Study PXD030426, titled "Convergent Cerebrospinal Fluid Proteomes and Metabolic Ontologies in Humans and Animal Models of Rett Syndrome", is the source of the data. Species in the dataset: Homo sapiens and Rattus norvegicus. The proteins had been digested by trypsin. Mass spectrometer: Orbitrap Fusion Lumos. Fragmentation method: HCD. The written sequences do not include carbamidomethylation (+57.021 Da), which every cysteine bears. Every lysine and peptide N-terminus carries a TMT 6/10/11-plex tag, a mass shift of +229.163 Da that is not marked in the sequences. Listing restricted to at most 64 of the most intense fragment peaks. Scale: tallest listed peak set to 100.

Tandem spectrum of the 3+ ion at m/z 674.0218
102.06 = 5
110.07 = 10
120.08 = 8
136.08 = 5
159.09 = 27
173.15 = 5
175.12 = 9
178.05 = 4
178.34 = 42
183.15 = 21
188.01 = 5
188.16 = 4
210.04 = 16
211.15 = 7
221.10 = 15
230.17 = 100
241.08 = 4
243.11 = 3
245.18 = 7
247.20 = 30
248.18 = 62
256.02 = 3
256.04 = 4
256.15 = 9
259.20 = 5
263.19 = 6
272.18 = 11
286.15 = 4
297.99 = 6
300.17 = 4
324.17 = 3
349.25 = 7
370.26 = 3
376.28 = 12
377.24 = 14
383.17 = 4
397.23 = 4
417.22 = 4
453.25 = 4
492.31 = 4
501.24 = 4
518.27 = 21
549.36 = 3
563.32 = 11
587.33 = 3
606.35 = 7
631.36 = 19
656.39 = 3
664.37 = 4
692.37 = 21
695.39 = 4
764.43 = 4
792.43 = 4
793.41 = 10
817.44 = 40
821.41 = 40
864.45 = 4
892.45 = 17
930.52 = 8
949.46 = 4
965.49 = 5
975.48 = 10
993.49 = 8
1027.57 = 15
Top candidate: FWEEATPIWITNQR (50%); alternatively FWEEATPLWITNQR (50%)
These differ only by I and L, which have the same mass.
Assigned peaks for the leading candidate:
ion	m/z
y1 +R	175.12
y3 +NQ	417.22
y4 +T	518.27
y5 +I	631.36
y6 +W	817.44
y7 +I	930.52
y8 +P	1027.57
b1 +F	377.24
b2 +W	563.32
b3 +E	692.37
b4 +E	821.41
b5 +A	892.45
b6 +T	993.49
y2-NH3	286.15
y4-NH3	501.24
b6-H2O	975.48
a1	349.25
a3	664.37
a4	793.41
a5	864.45
a6	965.49
PIW internal	397.23
Imm-E	102.06
Imm-F	120.08
Imm-W	159.09
cleaved tag	230.17